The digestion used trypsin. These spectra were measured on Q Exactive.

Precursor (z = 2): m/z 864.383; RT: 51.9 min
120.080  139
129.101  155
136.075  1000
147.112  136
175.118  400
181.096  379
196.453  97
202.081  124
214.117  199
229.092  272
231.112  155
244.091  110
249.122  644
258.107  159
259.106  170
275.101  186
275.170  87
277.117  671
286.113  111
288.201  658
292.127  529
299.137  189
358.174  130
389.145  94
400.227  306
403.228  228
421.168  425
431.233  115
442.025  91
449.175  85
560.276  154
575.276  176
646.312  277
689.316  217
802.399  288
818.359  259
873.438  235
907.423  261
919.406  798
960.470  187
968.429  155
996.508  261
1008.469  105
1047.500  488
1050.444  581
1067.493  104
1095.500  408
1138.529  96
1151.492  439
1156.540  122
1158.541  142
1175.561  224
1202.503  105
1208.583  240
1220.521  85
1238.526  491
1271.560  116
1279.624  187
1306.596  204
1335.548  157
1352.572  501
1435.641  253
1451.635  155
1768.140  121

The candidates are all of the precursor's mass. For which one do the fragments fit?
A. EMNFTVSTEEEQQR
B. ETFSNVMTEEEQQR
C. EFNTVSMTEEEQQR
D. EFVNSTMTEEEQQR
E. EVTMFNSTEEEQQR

D, namely EFVNSTMTEEEQQR. For the b and y ions, the match counts are 6 for A, 7 for B, 9 for C, 12 for D and 6 for E.

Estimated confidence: 99%
Interpreted peaks: imm F = 120.080, y1 = 175.118, a2 = 249.122, b2-H2O = 259.106, b2 = 277.117, b3-H2O = 358.174, y3 = 431.233, y4 = 560.276, y5 = 689.316, y6 = 818.359, y7 = 919.406, y8 = 1050.444, y9 = 1151.492, y10-H2O = 1220.521, y10 = 1238.526, y11-NH3 = 1335.548, y11 = 1352.572, y12 = 1451.635